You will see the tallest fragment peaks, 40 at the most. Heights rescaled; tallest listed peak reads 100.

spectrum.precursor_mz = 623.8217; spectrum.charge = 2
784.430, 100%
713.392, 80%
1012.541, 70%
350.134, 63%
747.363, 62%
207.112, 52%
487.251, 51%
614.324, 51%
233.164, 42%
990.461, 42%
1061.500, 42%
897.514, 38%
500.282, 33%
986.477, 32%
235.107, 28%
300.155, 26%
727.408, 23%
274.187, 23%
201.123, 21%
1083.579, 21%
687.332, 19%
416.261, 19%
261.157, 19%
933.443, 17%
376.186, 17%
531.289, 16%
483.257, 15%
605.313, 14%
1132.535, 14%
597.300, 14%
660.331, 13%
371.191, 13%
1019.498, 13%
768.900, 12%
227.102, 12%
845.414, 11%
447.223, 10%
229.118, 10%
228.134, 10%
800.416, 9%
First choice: YADLAVNPEVR
Certainty: high
Mods: none; Molecular formula: C55H87N15O18; Calculated mass: 1245.6354 Da; Precursor mass error: -5.2 ppm; Intensity explained: 62%; Neutral mass: 1245.629 Da; Residues the ladder does not order: P8-E9, V10-R11
Matched peaks:
- 201.123: internal DL-CO
- 207.112: a(2)
- 227.102: internal PE
- 229.118: internal DL
- 235.107: b(2)
- 274.187: y(2)
- 300.155: internal ADL
- 350.134: b(3)
- 371.191: internal ADLA
- 483.257: y(4)-NH3
- 500.282: y(4)
- 597.300: y(5)-NH3
- 614.324: y(5)
- 713.392: y(6)
- 747.363: b(7)
- 784.430: y(7)
- 897.514: y(8)
- 1012.541: y(9)
- 1083.579: y(10)

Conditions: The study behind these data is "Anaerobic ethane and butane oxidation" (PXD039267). Experimental condition: organism: enrichment culture dominated by Candidatus Alkanivorans nitratireducens; material: enrichment culture cells; treatment: butane and nitrate; time: Phase 2 (nitrite reduction after nitrate depletion); setting: anaerobic bioreactor. The proteins were cleaved with trypsin. Spectra from Q Exactive, fragmentation method HCD.